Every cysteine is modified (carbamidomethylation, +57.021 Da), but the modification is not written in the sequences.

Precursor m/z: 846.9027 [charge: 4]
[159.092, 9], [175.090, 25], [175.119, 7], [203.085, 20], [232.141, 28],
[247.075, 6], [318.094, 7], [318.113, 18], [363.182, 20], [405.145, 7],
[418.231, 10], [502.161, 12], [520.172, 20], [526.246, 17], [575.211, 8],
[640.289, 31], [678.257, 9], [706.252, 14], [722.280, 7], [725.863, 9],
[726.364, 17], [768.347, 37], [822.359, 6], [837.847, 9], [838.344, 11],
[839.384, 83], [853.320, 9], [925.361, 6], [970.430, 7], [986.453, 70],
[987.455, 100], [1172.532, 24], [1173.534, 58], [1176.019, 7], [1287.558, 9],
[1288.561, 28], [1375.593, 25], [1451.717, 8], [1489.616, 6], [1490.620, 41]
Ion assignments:
  418.231 y4
  1176.019 b22++
  1173.534 y22-H2O++
Best hit: DNGFVHIHTPVITSNDCEGAGELFQVEPSSK
How sure: 55%
Alternative assignments: anything else 45%
Neutral mass: 3383.582 Da
Probable second peptide in the scan: AMDSDWFAQNYMGR/2 at m/z 846.35, with y1 175.119, b2 203.085, y2 232.141, b3 318.113, y3 363.182, b4 405.145, b5 520.172, y4 526.246, y5 640.289, b6 706.252, y6 768.347, y7 839.384, b7 853.320, y8 986.453, y9 1172.532, y10 1287.558, y12 1489.616

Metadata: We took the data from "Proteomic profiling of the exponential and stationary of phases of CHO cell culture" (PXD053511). Derived from Cricetulus griseus. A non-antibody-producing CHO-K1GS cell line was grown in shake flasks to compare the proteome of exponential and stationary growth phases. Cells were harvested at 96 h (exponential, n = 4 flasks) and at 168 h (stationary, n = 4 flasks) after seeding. The sample: strain: CHO-K1GS (non-antibody producing); material: cell pellet; medium: CD FortiCHO with 4 mM L-glutamine; treatment: cycloheximide before harvest; dose: 100 µg/ml for 5 min; time: 96 h (exponential phase). enzyme=trypsin. For these measurements the instrument was Orbitrap Eclipse and fragmentation was done by HCD.